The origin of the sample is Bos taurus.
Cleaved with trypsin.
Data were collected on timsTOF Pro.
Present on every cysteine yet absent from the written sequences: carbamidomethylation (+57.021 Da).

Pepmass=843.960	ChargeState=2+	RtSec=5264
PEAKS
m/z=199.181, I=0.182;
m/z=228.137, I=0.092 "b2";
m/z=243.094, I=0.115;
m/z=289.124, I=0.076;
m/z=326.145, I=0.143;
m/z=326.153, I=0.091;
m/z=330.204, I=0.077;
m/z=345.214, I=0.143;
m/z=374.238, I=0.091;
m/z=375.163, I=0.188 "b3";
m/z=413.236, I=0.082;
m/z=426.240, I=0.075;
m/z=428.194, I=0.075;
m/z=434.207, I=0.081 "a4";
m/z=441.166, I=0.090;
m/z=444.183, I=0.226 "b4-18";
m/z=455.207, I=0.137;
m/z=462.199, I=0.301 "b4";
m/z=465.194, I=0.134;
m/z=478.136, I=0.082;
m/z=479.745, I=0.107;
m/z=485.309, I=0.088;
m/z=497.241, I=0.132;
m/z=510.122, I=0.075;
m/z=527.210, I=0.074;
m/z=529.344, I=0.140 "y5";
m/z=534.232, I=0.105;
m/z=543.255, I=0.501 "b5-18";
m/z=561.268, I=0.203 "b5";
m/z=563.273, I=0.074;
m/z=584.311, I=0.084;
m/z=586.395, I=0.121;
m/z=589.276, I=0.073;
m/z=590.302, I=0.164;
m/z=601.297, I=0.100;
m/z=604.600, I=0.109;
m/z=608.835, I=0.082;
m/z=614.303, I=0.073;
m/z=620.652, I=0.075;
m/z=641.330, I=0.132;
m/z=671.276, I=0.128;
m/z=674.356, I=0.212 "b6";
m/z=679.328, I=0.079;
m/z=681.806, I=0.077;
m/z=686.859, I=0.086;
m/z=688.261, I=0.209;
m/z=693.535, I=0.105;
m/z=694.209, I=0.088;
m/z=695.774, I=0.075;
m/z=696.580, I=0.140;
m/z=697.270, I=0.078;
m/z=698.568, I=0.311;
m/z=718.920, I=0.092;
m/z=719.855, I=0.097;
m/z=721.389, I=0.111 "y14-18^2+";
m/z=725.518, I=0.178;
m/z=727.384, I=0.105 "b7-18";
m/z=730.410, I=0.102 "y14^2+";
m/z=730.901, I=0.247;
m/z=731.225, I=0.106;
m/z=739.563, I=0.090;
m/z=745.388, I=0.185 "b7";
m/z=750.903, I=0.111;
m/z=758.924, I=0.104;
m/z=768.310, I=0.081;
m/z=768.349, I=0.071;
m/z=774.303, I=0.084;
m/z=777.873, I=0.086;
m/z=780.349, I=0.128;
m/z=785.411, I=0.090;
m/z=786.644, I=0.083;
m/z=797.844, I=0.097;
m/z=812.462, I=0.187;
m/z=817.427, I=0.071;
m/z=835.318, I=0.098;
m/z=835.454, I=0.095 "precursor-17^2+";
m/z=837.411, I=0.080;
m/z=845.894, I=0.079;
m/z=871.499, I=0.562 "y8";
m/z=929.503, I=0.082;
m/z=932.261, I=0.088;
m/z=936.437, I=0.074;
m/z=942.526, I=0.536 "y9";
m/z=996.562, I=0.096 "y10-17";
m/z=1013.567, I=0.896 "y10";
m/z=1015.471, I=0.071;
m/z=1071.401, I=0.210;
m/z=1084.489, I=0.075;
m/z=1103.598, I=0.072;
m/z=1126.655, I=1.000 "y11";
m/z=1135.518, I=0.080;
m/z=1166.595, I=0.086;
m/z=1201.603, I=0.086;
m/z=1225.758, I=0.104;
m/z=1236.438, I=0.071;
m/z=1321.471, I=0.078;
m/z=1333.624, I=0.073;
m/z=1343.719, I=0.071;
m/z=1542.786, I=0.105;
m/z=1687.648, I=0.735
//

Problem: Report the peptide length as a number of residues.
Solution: Length: 16 residues.

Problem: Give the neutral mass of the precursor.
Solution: It comes to 1685.905 Da, via (m/z − 1.00728) × 2.

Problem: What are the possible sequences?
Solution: NIM[+15.9949]SVLAADNLLAGLR
Match confidence: 99%